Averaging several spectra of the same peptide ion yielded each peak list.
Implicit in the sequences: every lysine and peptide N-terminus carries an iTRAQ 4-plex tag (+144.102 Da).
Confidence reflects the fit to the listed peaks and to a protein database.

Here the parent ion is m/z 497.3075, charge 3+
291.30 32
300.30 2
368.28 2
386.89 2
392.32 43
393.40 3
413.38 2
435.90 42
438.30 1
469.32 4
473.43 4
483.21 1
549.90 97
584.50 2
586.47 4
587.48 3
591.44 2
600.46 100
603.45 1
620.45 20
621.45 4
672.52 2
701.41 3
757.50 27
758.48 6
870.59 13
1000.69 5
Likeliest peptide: LSELLGIEVTK - almost certain, 99%
Share of listed intensity explained: 92%
Cleavages seen: 4 of 10
Species: Arabidopsis thaliana
Stretches of unproven order: L1-G6, E8-V9
What each peak is: y1 = 291.30; y2 = 392.32; y4 = 620.45; b6 = 757.50; b7 = 870.59; b7 2+ = 435.90; b9 2+ = 549.90; b10 2+ = 600.46; y3-H2O = 473.43; y2 M+1 = 393.40; y4 M+1 = 621.45; b6 M+1 = 758.48

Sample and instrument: Organism: Arabidopsis thaliana. The fragmentation method was CID. Fragment tolerance: 0.5 m/z.